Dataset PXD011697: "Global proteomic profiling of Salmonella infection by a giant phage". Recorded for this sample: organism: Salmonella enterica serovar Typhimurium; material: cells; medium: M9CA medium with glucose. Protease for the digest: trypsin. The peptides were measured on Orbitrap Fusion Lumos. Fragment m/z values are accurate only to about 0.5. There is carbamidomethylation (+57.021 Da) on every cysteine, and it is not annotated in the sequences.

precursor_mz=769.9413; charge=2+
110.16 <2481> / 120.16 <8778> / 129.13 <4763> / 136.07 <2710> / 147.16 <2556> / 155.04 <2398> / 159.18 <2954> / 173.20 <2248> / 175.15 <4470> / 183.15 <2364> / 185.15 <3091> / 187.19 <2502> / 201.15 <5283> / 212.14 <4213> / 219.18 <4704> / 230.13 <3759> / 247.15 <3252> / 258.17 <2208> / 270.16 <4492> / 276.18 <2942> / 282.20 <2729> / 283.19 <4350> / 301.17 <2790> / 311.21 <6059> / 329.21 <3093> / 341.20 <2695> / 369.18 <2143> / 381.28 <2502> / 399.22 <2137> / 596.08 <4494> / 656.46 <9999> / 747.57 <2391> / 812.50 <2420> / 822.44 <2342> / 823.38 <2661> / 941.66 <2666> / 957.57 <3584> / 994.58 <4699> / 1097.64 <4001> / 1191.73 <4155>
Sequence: AASVIGVEGVPALVEK (confident, 99%)
Calculated mass: 1537.8716 Da | Mass error: -2.3 ppm | Intensity explained: 36% | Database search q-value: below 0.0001 | Measured neutral mass: 1537.868 Da
Fragment matches:
110.16 <2481> [none] / 120.16 <8778> [none] / 129.13 <4763> [y1-18] / 136.07 <2710> [none] / 147.16 <2556> [y1] / 155.04 <2398> [none] / 159.18 <2954> [none] / 173.20 <2248> [none] / 175.15 <4470> [none] / 183.15 <2364> [none] / 185.15 <3091> [none] / 187.19 <2502> [none] / 201.15 <5283> [none] / 212.14 <4213> [b3-18] / 219.18 <4704> [none] / 230.13 <3759> [b3] / 247.15 <3252> [none] / 258.17 <2208> [y2-18] / 270.16 <4492> [none] / 276.18 <2942> [y2] / 282.20 <2729> [none] / 283.19 <4350> [none] / 301.17 <2790> [a4] / 311.21 <6059> [b4-18] / 329.21 <3093> [b4] / 341.20 <2695> [none] / 369.18 <2143> [none] / 381.28 <2502> [none] / 399.22 <2137> [none] / 596.08 <4494> [none] / 656.46 <9999> [y6] / 747.57 <2391> [none] / 812.50 <2420> [y8] / 822.44 <2342> [none] / 823.38 <2661> [none] / 941.66 <2666> [y9] / 957.57 <3584> [none] / 994.58 <4699> [none] / 1097.64 <4001> [y11] / 1191.73 <4155> [none]